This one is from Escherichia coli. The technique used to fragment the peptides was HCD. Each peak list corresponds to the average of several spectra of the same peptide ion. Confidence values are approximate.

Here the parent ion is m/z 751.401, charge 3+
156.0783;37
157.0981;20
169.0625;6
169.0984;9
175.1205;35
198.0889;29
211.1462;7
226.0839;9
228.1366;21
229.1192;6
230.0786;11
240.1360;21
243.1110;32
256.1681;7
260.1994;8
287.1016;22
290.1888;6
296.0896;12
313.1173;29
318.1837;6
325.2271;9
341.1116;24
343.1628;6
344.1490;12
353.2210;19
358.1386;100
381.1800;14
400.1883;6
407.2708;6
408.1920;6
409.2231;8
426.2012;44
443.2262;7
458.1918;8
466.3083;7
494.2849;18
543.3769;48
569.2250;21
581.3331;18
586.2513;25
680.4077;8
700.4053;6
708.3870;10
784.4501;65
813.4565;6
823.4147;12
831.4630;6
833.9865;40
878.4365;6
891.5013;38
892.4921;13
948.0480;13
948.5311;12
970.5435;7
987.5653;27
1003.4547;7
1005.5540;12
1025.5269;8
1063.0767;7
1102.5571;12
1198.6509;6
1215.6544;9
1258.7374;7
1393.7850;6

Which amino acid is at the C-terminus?
R, arginine.

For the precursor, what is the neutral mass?
Mass (neutral) 2251.181 Da, computed as (m/z − 1.00728) × 3.

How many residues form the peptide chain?
20 residues.

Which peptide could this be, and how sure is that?
(cam)-ANDIDVPAALIDSEIDVLRR (secure)

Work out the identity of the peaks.
b(3) at 358.1386, y(14)^2+ at 784.4501, y(4) at 543.3769, y(15)^2+ at 833.9865, y(16)^2+ at 891.5013, y(1) at 175.1205, b(2) at 243.1110, y(8) at 987.5653, b(5) at 586.2513, b(3)-17 at 341.1116, int PAA at 240.1360, b(5)-17 at 569.2250, int PAAL at 353.2210, y(8)^2+ at 494.2849, int PAALID at 581.3331, y(17)^2+ at 948.0480, y(18)^2+ at 1005.5540, int DID at 344.1490, int ND at 230.0786, int PA at 169.0984, b(2)-17 at 226.0839, int NDID at 458.1918, int AAL at 256.1681, y(8)-17 at 970.5435, int PAALI at 466.3083, y(12)^2+ at 700.4053, int NDI at 343.1628, int DI at 229.1192, y(10)-17 at 1198.6509